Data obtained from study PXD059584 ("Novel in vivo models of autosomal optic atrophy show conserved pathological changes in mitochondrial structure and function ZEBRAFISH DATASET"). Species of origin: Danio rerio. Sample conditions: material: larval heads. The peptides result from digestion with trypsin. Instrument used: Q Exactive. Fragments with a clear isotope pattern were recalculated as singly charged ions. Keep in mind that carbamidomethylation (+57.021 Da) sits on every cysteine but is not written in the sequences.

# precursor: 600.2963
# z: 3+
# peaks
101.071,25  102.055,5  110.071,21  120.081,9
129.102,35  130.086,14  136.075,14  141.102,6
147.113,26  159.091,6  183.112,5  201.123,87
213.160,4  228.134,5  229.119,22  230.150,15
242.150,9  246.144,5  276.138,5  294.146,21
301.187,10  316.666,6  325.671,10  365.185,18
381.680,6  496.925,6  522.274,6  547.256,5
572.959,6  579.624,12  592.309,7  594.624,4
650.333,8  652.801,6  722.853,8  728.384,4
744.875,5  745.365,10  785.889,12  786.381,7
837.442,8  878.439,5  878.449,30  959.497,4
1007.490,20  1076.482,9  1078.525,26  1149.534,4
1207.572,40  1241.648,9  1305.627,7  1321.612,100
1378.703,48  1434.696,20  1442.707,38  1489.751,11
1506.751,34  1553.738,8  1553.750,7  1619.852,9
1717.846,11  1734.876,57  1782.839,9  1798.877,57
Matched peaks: 101.071 (immonium Q), 102.055 (immonium E), 110.071 (immonium H), 129.102 (y1-H2O), 130.086 (y1-NH3), 147.113 (y1), 201.123 (a2), 228.134 (int. NL), 229.119 (b2), 230.150 (y2-CH4SO), 242.150 (int. LQ), 276.138 (y2-H2O), 294.146 (y2), 301.187 (y3-CH4SO), 316.666 (b5-H2O^2+), 325.671 (b5^2+), 365.185 (y3), 522.274 (int. HRLD), 592.309 (y5), 594.624 (parent-NH3^3+), 650.333 (b5), 652.801 (b11-NH3^2+), 785.889 (y13^2+), 878.449 (b7), 1007.490 (b8), 1078.525 (b9), 1149.534 (y10), 1207.572 (b10), 1241.648 (y11-CH4SO), 1305.627 (y11), 1321.612 (b11), 1378.703 (y12-CH4SO), 1434.696 (b12), 1442.707 (y12), 1553.738 (y13-NH3), 1619.852 (y14-CH4SO), 1798.877 (parent)
Shortlist:
  DLQHRLDEAENLAM[Oxidation]K	favoured, 65%
  DLQHRLDEAEQVAM[Oxidation]K	outside chance, 35%
More than one sequence is compatible with the scan.
Measured neutral mass: 1797.867 Da